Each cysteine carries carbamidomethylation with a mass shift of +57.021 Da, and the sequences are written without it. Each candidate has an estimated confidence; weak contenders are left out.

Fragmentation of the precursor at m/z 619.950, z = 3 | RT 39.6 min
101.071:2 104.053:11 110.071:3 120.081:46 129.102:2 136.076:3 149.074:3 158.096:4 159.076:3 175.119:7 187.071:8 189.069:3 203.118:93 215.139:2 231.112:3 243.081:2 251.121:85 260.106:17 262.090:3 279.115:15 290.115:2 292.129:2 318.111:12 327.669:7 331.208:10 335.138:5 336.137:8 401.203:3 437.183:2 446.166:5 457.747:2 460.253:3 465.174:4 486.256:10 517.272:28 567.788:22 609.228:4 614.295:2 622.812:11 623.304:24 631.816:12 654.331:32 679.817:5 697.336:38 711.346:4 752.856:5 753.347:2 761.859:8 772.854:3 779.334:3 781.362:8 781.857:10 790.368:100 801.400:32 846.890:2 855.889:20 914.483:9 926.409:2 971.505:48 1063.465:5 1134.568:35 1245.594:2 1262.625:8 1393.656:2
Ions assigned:
| m/z | ion |
|---|---|
| 175.119 | y1 |
| 331.208 | y3 |
| 460.253 | y4 |
| 517.272 | y5 |
| 654.331 | y6 |
| 327.669 | y6++ |
| 801.400 | y7 |
| 401.203 | y7++ |
| 914.483 | y8 |
| 457.747 | y8++ |
| 971.505 | y9 |
| 486.256 | y9++ |
| 1134.568 | y10 |
| 567.788 | y10++ |
| 1262.625 | y11 |
| 631.816 | y11++ |
| 1393.656 | y12 |
| 697.336 | y12++ |
| 761.859 | y13++ |
| 790.368 | y14++ |
| 855.889 | y15++ |
| 279.115 | b2 |
| 336.137 | b3 |
| 1245.594 | y11-NH3 |
| 622.812 | y11-H2O++ |
| 623.304 | y11-NH3++ |
| 752.856 | y13-H2O++ |
| 753.347 | y13-NH3++ |
| 781.362 | y14-H2O++ |
| 781.857 | y14-NH3++ |
| 846.890 | y15-H2O++ |
| 251.121 | a2 |
| 159.076 | int GE-CO |
| 187.071 | int GE |
| 189.069 | int MG |
| 260.106 | int MQ |
| 292.129 | int QY |
| 318.111 | int MGE |
| 446.166 | int GEMQ |
| 101.071 | immonium Q |
| 104.053 | immonium M |
| 110.071 | immonium H |
| 120.081 | immonium F |
| 136.076 | immonium Y |
Sequences that fit:
1) FMGEMQYGLFHGEGVR, high
Modified residues: none
Chemical formula: C83H120N22O23S2
Calculated monoisotopic mass: 1856.8338 Da
Share of listed intensity explained: 83%
Precursor neutral mass: 1856.828 Da
Residues whose order the peaks leave open: G14-V15

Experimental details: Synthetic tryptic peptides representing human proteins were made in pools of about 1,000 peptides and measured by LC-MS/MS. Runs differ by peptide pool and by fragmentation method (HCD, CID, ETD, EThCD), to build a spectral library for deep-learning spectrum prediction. Sample conditions: run type: standard; material: synthetic tryptic peptide pool. Measured on Orbitrap Fusion ETD (HCD). Source: synthetic peptides.